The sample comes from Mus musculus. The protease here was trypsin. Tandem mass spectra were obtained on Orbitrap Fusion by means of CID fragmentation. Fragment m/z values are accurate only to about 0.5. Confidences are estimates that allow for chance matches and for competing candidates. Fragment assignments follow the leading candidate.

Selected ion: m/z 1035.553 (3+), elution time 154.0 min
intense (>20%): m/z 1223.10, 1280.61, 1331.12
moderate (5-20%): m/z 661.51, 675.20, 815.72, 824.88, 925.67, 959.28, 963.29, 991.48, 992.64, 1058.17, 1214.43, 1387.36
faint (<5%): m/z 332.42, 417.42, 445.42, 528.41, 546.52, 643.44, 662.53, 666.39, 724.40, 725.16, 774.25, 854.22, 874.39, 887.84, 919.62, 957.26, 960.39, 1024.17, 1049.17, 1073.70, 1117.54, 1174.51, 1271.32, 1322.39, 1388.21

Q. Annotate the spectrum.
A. b3 at 332.42 | b6-H2O at 643.44 | b6 at 661.51 | b6 isotope at 662.53 | y5 at 666.39 | y9 2+ at 675.20 | y10 2+ at 724.40 | y11 2+ at 774.25 | y12 2+ at 824.88 | y13 2+ at 874.39 | y24 3+ at 963.29 | y8 at 991.48 | y8 isotope at 992.64 | y19 2+ at 1174.51 | y20 2+ at 1223.10 | y21 2+ at 1280.61 | y22 2+ at 1331.12 | y23 2+ at 1387.36

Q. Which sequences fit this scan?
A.
1. FAILTDPNSNDGLVTVVK[+229.1629]PIDFETNR - 0.99

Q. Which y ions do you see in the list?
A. y5, y8, y9, y10, y11, y12, y13, y19, y20, y21, y22, y23 and y24.